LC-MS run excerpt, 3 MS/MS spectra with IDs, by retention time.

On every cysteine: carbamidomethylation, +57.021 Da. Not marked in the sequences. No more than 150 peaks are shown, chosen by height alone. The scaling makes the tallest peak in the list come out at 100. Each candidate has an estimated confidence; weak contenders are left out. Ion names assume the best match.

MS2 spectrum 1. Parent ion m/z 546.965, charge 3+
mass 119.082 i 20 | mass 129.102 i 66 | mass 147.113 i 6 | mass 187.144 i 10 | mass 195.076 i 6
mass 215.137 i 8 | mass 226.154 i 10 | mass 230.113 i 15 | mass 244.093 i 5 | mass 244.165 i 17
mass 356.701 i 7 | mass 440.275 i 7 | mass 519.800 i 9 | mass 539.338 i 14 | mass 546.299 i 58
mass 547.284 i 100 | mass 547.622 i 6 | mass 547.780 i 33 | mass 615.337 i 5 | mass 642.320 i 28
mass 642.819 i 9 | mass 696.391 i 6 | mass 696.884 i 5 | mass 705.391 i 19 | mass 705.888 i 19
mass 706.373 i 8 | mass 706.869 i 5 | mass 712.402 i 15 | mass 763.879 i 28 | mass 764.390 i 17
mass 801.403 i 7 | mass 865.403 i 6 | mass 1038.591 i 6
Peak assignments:
* 129.102 = y1-H2O
* 147.113 = y1
* 226.154 = y2-H2O
* 230.113 = b2
* 244.165 = y2
* 356.701 = y6²⁺
* 519.800 = y9²⁺
* 696.391 = y12-H2O²⁺
* 696.884 = y12-NH3²⁺
* 705.391 = y12²⁺
* 705.888 = y12²⁺ iso1
* 712.402 = y6
* 1038.591 = y9
Hits:
* TQNEKPKTPNEKPK | 90%
Organism: Nasonia vitripennis; Precursor neutral mass: 1637.873 Da

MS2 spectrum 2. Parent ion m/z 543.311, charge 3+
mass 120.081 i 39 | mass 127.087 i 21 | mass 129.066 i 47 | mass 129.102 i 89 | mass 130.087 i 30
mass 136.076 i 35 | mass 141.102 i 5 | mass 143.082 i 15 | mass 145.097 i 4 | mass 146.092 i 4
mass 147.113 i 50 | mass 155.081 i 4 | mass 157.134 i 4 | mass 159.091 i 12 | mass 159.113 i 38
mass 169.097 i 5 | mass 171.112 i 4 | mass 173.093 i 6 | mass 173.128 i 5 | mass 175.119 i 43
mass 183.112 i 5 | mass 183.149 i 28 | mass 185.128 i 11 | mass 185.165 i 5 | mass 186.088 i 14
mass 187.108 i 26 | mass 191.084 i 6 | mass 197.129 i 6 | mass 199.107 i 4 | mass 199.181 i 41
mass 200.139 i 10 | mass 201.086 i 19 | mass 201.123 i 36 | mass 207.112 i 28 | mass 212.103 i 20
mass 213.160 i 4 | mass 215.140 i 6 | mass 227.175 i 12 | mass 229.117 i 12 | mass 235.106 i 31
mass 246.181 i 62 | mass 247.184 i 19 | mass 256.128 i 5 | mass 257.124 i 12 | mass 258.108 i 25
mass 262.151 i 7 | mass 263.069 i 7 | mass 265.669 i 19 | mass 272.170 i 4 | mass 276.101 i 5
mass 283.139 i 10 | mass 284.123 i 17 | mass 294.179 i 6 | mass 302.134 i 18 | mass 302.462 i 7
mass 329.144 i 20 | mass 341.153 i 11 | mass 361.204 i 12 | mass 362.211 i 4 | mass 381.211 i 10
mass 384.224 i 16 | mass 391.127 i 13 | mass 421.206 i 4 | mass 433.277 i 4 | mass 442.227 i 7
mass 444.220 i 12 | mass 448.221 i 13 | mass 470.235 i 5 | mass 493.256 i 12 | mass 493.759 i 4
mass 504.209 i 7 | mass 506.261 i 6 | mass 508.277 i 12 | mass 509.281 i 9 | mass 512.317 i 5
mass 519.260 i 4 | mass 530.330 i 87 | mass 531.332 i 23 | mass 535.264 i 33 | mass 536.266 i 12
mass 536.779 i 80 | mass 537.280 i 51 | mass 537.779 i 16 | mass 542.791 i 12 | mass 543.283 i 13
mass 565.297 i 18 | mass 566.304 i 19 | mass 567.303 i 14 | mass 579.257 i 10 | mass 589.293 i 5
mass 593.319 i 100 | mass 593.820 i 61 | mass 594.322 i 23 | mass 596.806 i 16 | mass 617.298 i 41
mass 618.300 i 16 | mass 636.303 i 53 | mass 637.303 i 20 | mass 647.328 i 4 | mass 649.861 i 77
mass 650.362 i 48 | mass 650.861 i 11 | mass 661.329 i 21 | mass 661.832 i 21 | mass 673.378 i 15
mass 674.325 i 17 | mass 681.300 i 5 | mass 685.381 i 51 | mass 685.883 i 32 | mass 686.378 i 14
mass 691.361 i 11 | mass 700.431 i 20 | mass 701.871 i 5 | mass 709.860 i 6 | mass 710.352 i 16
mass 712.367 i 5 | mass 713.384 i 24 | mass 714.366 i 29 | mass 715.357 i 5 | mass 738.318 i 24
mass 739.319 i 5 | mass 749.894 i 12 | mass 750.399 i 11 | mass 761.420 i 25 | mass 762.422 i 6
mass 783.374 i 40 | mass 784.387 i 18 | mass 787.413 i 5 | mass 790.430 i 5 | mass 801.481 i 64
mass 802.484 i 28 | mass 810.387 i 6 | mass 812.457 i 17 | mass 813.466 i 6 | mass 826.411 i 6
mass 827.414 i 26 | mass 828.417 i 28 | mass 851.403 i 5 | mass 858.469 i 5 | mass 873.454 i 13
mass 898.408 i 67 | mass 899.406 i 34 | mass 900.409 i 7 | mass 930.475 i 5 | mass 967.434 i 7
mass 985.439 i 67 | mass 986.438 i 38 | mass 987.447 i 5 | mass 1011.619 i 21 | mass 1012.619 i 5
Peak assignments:
* 129.102 = y1-H2O
* 130.087 = y1-NH3
* 147.113 = y1
* 199.181 = a2
* 227.175 = b2
* 265.669 = y5²⁺
* 433.277 = y4
* 512.317 = y5-H2O
* 530.330 = y5
* 531.332 = y5 iso1
* 617.298 = b5
* 618.300 = b5 iso1
* 700.431 = y7
* 801.481 = y8
* 802.484 = y8 iso1
* 1011.619 = y10
* 1012.619 = y10 iso1
Hits:
* LLDM(ox)QPITGLPGTKK | 90%
Organism: Nasonia vitripennis; Precursor neutral mass: 1626.911 Da
Another precursor seems to contribute: GAEALLSNTGLRPGDR, 3+, precursor 542.96. Ions: b2 129.066, y1 175.119, b3 258.108, b4 329.144, b5 442.227, y4 444.220

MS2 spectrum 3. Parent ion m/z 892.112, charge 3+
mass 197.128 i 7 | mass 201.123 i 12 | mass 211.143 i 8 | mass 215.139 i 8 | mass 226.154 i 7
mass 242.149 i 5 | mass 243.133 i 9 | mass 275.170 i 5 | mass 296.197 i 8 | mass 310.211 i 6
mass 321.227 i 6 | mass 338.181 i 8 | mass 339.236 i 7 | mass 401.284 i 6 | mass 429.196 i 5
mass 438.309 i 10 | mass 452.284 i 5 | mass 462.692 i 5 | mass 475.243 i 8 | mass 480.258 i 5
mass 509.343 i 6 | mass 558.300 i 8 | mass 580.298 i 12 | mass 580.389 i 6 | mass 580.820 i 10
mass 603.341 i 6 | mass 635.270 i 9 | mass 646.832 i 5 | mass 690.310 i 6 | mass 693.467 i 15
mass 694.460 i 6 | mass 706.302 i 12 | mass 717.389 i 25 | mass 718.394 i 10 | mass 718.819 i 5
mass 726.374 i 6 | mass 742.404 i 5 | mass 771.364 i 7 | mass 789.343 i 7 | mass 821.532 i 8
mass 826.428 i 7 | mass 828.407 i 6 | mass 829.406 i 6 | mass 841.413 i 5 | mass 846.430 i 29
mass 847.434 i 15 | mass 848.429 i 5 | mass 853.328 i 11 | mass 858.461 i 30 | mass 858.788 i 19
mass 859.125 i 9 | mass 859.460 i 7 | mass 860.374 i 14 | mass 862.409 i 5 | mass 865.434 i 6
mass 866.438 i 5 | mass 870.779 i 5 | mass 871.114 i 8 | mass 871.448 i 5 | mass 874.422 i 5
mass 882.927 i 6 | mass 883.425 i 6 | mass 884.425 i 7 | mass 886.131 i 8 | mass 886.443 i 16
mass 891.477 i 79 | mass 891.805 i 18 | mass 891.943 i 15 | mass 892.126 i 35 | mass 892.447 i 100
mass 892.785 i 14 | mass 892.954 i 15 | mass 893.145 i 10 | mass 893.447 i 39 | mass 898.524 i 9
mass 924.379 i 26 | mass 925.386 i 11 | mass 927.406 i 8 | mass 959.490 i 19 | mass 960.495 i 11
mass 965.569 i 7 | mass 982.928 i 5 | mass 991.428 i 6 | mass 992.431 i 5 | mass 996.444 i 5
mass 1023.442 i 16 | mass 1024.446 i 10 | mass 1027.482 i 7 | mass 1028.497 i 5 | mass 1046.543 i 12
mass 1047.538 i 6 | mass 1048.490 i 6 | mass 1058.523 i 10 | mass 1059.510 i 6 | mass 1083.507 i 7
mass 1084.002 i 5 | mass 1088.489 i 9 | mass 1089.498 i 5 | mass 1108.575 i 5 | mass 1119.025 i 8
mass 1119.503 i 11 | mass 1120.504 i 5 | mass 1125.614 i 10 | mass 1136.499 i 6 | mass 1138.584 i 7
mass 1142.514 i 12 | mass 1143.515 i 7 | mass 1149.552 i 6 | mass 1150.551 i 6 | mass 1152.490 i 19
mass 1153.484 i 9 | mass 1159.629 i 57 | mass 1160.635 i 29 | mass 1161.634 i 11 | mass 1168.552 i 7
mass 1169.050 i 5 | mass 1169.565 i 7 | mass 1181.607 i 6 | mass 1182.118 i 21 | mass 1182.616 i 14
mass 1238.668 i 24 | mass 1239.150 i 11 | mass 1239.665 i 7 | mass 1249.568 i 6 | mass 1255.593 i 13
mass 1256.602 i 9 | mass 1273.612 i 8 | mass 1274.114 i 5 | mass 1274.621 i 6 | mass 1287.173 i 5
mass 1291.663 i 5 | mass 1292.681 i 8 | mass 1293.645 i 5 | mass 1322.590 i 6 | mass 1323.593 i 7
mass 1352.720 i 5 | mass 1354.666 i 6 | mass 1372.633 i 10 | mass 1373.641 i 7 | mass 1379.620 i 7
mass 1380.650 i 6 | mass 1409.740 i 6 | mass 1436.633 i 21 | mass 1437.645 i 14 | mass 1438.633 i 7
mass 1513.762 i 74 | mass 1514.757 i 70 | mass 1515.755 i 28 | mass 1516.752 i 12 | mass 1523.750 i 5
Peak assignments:
* 211.143 = b4-NH3²⁺
* 226.154 = b2
* 242.149 = VAA internal
* 310.211 = PIV internal
* 321.227 = b3-H2O
* 338.181 = y2
* 339.236 = b3
* 438.309 = b4
* 452.284 = PIVAA internal
* 462.692 = y7²⁺
* 475.243 = y3
* 509.343 = b5
* 580.389 = b6
* 635.270 = y4
* 690.310 = y12²⁺
* 693.467 = b7
* 706.302 = y5
* 718.819 = y13²⁺
* 789.343 = y6-CH4SO
* 821.532 = b8
* 826.428 = b17²⁺
* 853.328 = y6
* 860.374 = y7-CH4SO
* 870.779 = parent-CH4SO³⁺
* 871.114 = parent-CH4SO³⁺ iso1
* 871.448 = parent-CH4SO³⁺ iso2
* 886.443 = parent-NH3³⁺
* 924.379 = y7
* 925.386 = y7 iso1
* 927.406 = y17²⁺
* 965.569 = b10
* 982.928 = y18-NH3²⁺
* 991.428 = y18²⁺
* 1023.442 = y8
* 1024.446 = y8 iso1
* 1083.507 = y20²⁺
* 1084.002 = y20²⁺ iso1
* 1088.489 = y9-CH4SO
* 1089.498 = y9-CH4SO iso1
* 1108.575 = b11-NH3
* 1119.025 = y21²⁺
* 1125.614 = b11
* 1152.490 = y9
* 1153.484 = y9 iso1
* 1168.552 = y22²⁺
* 1169.050 = y22²⁺ iso1
* 1238.668 = b12
* 1239.665 = b12 iso1
* 1273.612 = y24²⁺
* 1274.114 = y24²⁺ iso1
* 1274.621 = y24²⁺ iso2
* 1322.590 = y11
* 1323.593 = y11 iso1
* 1352.720 = b14
* 1372.633 = y13-CH4SO
* 1373.641 = y13-CH4SO iso1
* 1379.620 = y12
* 1409.740 = b15
* 1436.633 = y13
* 1437.645 = y13 iso1
Hits:
* KPIVAAIQGSCLGGGLEVAM(ox)ACHYR | 99%
Organism: Nasonia vitripennis; Precursor neutral mass: 2673.314 Da

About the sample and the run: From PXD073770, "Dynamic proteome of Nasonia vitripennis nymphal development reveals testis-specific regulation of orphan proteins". In terms of species, the sample is from Nasonia vitripennis. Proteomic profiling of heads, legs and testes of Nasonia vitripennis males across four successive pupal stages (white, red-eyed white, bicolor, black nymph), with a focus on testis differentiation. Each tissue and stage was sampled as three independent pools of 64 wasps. Digestion was done with trypsin. Acquisition instrument: Q Exactive HF.